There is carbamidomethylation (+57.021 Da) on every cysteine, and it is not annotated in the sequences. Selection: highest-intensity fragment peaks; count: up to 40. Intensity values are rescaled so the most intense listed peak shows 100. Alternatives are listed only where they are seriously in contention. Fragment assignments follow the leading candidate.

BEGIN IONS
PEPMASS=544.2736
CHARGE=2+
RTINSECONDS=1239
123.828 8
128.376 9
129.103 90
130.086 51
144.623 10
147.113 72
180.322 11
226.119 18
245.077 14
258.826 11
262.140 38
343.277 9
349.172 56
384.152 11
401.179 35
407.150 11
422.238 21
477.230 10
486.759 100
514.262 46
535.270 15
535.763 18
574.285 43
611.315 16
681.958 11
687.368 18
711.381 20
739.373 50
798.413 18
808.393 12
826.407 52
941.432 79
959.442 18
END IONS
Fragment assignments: 147.113 -> y1 +K, 262.140 -> y2 +D, 349.172 -> y3 +S, 477.230 -> y4 +Q, 574.285 -> y5 +P, 687.368 -> y6 +L, 422.238 -> y7 2+ +R, 486.759 -> y8 2+ +E, 245.077 -> b2 +DE, 401.179 -> b3 +R, 514.262 -> b4 +L, 611.315 -> b5 +P, 739.373 -> b6 +Q, 826.407 -> b7 +S, 941.432 -> b8 +D, 129.103 -> y1-H2O, 130.086 -> y1-NH3, 384.152 -> b3-NH3, 808.393 -> b7-H2O, 711.381 -> a6, 798.413 -> a7, 535.270 -> precursor-H2O 2+, 535.763 -> precursor-NH3 2+, 226.119 -> internal-PQ
Ranking:
#1 DERLPQSDK (confidence 0.99)
Modifications: none
Theoretical neutral mass: 1086.5306 Da
Precursor error: +1.9 ppm
Observed mass: 1086.533 Da
Stretches of unproven order: none

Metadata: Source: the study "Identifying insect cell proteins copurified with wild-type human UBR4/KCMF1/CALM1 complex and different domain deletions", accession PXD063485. This one is from Trichoplusia ni. Sample conditions: strain: High Five cells; material: purified recombinant human UBR4/KCMF1/CALM1 complex with copurified insect proteins; extract: HisTrap affinity and size-exclusion purification. Protease for the digest: Asp-N. Note that the data were acquired on Orbitrap Exploris 480 with HCD fragmentation.